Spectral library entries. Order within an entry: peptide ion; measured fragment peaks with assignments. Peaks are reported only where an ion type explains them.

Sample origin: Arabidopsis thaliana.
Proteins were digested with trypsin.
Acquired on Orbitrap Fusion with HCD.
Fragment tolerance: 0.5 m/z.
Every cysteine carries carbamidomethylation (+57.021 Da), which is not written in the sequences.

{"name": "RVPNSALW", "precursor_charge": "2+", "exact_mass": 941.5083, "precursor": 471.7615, "data": [[158.98, 0.186, "W immonium"], [188.02, 1.000, "y1-NH3"], [205.01, 0.325, "y1"], [228.06, 0.070, "a2"], [239.11, 0.068, "b2-NH3"], [256.15, 0.084, "b2"], [318.09, 0.086, "y2"], [467.19, 0.096, "b4"], [526.26, 0.063, "a5"], [536.22, 0.123, "b5-H2O"], [554.15, 0.252, "b5"], [597.31, 0.341, "a6"], [625.24, 0.522, "b6"], [626.19, 0.072, "b6 isotope"], [710.33, 0.627, "a7"], [738.35, 0.160, "b7"], [739.29, 0.053, "b7 isotope"]]}
Conf.: confident

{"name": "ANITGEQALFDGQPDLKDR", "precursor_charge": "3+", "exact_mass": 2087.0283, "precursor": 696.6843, "data": [[169.05, 0.325, "b2-NH3"], [175.11, 0.189, "y1"], [186.03, 1.000, "b2"], [290.07, 0.121, "y2"], [299.20, 0.168, "b3"], [383.18, 0.184, "b4-NH3"], [400.16, 0.115, "b4"], [522.73, 0.139, "y9^2"], [531.28, 0.482, "y4"], [532.27, 0.158, "y4 isotope"], [595.94, 0.139, "y10^2"], [600.29, 0.225, "b12-H2O^2"], [652.25, 0.195, "y11^2"], [743.32, 0.999, "y6"], [744.36, 0.161, "y6 isotope"], [928.48, 0.576, "y8"], [929.44, 0.208, "y8 isotope"], [1043.41, 0.440, "y9"], [1044.35, 0.262, "y9 isotope"], [1190.56, 0.554, "y10"], [1191.46, 0.404, "y10 isotope"], [1303.59, 0.287, "y11"], [1304.57, 0.216, "y11 isotope"], [1374.59, 0.224, "y12"], [1375.47, 0.127, "y12 isotope"]]}
Conf.: confident

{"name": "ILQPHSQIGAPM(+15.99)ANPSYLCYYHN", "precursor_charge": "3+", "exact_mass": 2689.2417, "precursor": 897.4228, "data": [[199.12, 0.554, "a2"], [269.98, 1.000, "y2"], [433.05, 0.510, "y3"], [728.94, 0.451, "b14-H2O^2"], [739.12, 0.367, "y5-NH3"], [756.11, 0.765, "y5"], [777.46, 0.554, "b15-H2O^2"], [804.29, 0.880, "b7"], [917.28, 0.533, "b8"], [974.44, 0.558, "b9"], [1216.35, 0.534, "y9"]]}
Conf.: confident